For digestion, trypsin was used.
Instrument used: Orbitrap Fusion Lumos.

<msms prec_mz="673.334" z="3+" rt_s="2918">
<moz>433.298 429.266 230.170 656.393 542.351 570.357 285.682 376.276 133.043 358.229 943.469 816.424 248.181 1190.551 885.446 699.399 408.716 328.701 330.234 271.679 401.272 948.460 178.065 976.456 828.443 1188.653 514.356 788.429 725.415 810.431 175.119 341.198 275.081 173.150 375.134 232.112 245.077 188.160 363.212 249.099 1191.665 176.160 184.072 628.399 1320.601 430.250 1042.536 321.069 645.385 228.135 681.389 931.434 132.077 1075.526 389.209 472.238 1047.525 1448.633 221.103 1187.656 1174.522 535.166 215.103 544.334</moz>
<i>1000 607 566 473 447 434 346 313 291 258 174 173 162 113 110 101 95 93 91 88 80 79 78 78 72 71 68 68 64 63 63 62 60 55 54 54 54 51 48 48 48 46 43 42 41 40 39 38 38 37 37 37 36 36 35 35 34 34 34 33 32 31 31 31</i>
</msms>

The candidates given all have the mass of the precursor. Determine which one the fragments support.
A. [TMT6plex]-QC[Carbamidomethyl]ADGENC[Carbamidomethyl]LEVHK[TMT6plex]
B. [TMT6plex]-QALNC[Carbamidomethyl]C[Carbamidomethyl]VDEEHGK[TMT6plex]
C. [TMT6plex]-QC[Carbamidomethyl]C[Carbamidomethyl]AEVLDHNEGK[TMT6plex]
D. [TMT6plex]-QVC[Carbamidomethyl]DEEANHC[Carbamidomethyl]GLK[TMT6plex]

B. The matched b and y ions number 2 for A, 18 for B, 3 for C and 2 for D.

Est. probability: 99%
Fragment ions: 133.043: imm(C(cam)); 215.103: internal VD; 228.135: internal LN; 230.170: whole tag; 245.077: internal DE; 275.081: internal NC[Carbamidomethyl]; 285.682: y3^2; 321.069: internal C[Carbamidomethyl]C[Carbamidomethyl]; 330.234: a1; 341.198: y4-18^2; 358.229: b1; 375.134: internal C[Carbamidomethyl]VD; 376.276: y1; 401.272: a2; 429.266: b2; 433.298: y2; 472.238: y6^2; 514.356: a3; 535.166: internal C[Carbamidomethyl]C[Carbamidomethyl]VD; 542.351: b3; 570.357: y3; 628.399: a4; 656.393: b4; 681.389: y4-18; 699.399: y4; 788.429: a5; 810.431: y5-18; 816.424: b5; 828.443: y5; 943.469: y6; 948.460: a6; 976.456: b6; 1042.536: y7; 1047.525: a7; 1075.526: b7; 1190.551: b8; 1448.633: b10